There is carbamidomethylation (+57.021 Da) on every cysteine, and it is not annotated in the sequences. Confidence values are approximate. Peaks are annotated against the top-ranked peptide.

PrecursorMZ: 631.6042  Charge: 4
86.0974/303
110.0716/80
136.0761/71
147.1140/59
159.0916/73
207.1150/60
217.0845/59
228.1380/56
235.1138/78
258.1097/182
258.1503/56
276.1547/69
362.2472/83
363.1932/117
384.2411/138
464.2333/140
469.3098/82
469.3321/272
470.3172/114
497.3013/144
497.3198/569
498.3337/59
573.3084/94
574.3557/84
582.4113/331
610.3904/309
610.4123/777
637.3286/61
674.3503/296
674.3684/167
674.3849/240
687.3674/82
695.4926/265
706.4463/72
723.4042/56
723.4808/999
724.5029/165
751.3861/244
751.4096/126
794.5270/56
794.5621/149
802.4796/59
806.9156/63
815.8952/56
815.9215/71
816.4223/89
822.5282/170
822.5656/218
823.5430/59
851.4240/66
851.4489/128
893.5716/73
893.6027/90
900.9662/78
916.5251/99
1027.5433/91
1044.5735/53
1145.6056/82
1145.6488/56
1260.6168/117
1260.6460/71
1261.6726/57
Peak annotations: 147.11 (y1 +K), 276.15 (y2 +E), 363.19 (y3 +S), 464.23 (y4 +T), 674.37 (y6 +PI), 802.48 (y7 +K), 916.53 (y8 +N), 1044.57 (y9 +Q), 1145.61 (y10 +T), 573.31 (y10++), 1260.65 (y11 +D), 687.37 (y12++ +I), 751.39 (y14++ +GA), 815.92 (y15++ +E), 851.42 (y16++ +A), 900.97 (y17++ +V), 384.24 (b3 +RLN), 497.32 (b4 +I), 610.41 (b5 +I), 723.48 (b6 +I), 362.25 (b6++), 822.57 (b7 +V), 893.60 (b8 +A), 1027.54 (y9-NH3), 806.92 (y15-H2O++), 582.41 (a5), 695.49 (a6), 794.56 (a7), 258.11 (internal-AEG), 86.10 (imm(L/I)), 816.42 (y15++ isotope)
Sequences that fit:
1) RLNIIIVAEGAIDTQNKPITSEK (near certain)
Calculated mass: 2522.4068 Da; Precursor mass error: -7.6 ppm; Matched intensity: 64%; Species: Homo sapiens; Order not fixed by the main ion series: R1-N3, G10-A11, P18-I19

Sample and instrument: Sample from Homo sapiens. Deep one-shot shotgun proteome profiling of an adult human dermal fibroblast cell line using a two-meter monolithic silica C18 capillary column without prefractionation. Triplicate measurements were merged to build a customised protein database for a project on iPS cells. Digestion protease: trypsin. Acquired on TripleTOF 5600.